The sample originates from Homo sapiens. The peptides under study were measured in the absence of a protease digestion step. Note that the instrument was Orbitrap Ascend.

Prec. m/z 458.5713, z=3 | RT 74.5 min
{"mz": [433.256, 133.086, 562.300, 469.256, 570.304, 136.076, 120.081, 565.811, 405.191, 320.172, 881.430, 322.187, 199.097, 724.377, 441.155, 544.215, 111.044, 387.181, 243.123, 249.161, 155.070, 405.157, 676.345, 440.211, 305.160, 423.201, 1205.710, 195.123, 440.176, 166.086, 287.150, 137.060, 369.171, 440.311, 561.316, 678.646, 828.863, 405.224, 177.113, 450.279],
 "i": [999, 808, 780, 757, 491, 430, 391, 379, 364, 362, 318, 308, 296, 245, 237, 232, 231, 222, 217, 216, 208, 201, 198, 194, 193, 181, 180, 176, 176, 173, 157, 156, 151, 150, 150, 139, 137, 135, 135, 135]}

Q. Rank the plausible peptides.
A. RYLENQTFRF - 99%

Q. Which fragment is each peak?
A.
ion	m/z
b3	433.26
b4	562.30
y3	469.26
y4	570.30
immonium Y	136.08
immonium F	120.08
b2	320.17
y2	322.19
b5	676.35
y2-NH3	305.16
y1	166.09
internal-TFR	405.22

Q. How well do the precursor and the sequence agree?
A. Computed m/z 458.5702, giving +2.4 ppm error.

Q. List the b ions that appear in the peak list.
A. b2, b3, b4 and b5.

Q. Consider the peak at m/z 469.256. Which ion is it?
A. m/z 469.256, ion y3, the last 3 residues (FRF), charge 1+.